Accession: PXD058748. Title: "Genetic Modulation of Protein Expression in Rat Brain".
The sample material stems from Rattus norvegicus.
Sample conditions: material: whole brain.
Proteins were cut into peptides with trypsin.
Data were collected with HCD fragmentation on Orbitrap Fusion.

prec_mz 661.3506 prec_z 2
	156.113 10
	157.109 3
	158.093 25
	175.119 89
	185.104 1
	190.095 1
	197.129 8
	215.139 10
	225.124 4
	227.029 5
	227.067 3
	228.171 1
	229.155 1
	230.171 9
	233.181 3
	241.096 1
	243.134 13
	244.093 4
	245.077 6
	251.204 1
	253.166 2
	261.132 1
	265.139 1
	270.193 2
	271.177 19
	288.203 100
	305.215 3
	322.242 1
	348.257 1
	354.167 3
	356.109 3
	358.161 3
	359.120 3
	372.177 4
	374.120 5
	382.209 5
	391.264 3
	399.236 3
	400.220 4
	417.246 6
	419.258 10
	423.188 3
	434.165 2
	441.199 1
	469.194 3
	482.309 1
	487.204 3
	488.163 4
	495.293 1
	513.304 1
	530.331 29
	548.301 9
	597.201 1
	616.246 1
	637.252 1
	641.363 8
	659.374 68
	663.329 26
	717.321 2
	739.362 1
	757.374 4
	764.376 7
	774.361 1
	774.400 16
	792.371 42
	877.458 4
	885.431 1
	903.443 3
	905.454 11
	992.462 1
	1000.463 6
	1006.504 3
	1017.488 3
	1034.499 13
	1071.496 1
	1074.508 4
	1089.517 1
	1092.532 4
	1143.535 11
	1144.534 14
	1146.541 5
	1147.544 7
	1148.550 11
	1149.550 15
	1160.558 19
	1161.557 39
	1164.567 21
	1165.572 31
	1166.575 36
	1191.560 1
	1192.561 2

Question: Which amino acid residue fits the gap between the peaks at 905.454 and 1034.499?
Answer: Delta = 129.045; match: glutamate (E) (residue mass 129.043).

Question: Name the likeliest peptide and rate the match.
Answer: {"(tmtpro)-NEDELELR": "almost certain, 99%"}

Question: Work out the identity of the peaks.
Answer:
175.119  y1
288.203  y2
417.246  y3
530.331  y4
659.374  y5
774.400  y6
903.443  y7
419.258  b1
548.301  b2
663.329  b3
792.371  b4
905.454  b5
1034.499  b6
157.109  y1-H2O
158.093  y1-NH3
270.193  y2-H2O
271.177  y2-NH3
399.236  y3-H2O
400.220  y3-NH3
513.304  y4-NH3
641.363  y5-H2O
757.374  y6-NH3
885.431  y7-H2O
774.361  b4-H2O
391.264  a1
764.376  a4
877.458  a5
1006.504  a6
215.139  int(EL-CO)
225.124  int(EL-H2O)
227.067  int(ED-H2O)
243.134  int(EL)
245.077  int(ED)
354.167  int(ELE-H2O)
356.109  int(EDE-H2O)
358.161  int(DEL)
372.177  int(ELE)
374.120  int(EDE)
487.204  int(EDEL)
305.215  cleaved tag

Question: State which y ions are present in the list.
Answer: y1, y2, y3, y4, y5, y6 and y7.

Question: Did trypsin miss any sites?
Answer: Missed cleavages: none.

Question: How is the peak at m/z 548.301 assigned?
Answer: Identity of m/z 548.301: b2 - the first 2 residues (NE), charge 1+.